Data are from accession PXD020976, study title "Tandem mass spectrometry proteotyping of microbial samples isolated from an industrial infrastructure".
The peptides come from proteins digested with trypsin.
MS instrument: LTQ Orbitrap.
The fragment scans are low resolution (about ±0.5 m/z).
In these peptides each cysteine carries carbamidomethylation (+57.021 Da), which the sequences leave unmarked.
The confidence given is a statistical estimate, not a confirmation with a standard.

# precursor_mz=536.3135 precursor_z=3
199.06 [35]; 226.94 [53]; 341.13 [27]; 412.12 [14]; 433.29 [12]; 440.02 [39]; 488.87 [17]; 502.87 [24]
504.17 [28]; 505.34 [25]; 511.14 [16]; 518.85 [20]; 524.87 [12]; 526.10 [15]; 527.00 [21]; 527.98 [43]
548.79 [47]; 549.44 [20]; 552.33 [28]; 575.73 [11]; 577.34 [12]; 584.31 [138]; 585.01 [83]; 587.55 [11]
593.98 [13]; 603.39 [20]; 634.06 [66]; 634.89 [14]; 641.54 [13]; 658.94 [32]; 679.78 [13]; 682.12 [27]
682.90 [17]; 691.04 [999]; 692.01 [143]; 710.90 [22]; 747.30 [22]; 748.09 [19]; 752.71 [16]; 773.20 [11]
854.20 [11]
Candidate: IINVASVHGLVASAQK
Estimated confidence: very high
Modifications: none; Theoretical neutral mass: 1605.9202 Da; Precursor error: -1.0 ppm; Bond coverage: 7 of 15; Protein: 3-hydroxybutyrate dehydrogenase (bdhA_2, A0A2P4RL44); Position in protein: 136-151; Observed mass: 1605.919 Da
Interpreted peaks: y5 = 504.17; y6 = 603.39; y11++ = 548.79; y12++ = 584.31; y13++ = 634.06; y14++ = 691.04; y15++ = 747.30; b2 = 226.94; b3 = 341.13; b4 = 440.02; b10++ = 502.87; b11++ = 552.33; a2 = 199.06